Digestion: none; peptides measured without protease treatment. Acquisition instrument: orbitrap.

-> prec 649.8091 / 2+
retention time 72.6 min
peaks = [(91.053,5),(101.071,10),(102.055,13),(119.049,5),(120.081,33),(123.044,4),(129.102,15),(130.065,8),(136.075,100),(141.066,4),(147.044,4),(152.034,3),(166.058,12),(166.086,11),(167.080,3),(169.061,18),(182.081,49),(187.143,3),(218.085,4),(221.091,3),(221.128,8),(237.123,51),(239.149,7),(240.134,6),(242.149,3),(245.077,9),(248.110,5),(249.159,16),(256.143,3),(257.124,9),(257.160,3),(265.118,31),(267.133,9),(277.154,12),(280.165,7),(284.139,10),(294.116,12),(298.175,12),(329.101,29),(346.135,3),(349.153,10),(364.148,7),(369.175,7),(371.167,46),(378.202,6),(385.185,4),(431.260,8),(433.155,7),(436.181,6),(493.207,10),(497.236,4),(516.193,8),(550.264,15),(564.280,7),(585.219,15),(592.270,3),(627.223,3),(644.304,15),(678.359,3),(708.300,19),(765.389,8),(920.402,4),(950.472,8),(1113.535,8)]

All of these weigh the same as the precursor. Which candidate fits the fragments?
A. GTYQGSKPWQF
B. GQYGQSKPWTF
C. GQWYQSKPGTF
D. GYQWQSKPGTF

B, which is GQYGQSKPWTF. Matched b and y ion counts: 1 for A, 8 for B, 3 for C and 5 for D.

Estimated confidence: fairly high
Marked peaks: y_1 166.086, y_2 267.133, y_4 550.264, y_5 678.359, y_6 765.389, y_8 950.472, y_9 1113.535, b_3 349.153, b_2-NH3 169.061, int PWT 385.185, int YGQS 436.181, Q immonium 101.071, F immonium 120.081, Y immonium 136.075